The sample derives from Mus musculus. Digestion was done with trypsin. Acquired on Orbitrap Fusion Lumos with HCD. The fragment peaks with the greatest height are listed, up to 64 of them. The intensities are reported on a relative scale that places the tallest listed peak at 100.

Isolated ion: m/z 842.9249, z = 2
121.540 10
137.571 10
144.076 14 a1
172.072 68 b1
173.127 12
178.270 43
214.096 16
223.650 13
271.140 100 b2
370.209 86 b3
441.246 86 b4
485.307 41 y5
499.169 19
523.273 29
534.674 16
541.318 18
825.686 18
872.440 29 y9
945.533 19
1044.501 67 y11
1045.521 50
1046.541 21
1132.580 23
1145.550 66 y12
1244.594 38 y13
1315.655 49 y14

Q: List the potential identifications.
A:
#1 [Carbamyl]-QVVAVTGDGTNDGPALK [very likely]

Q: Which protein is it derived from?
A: Plasma membrane calcium-transporting ATPase 2 (Atp2b2, Q9R0K7), residues 768 to 784; it is shared, with other genes numbering 3.

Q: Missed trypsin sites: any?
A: Zero.

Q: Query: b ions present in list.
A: b1, b2, b3 and b4.

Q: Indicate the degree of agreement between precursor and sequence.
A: Calculated m/z: 842.9287; error: -4.5 ppm.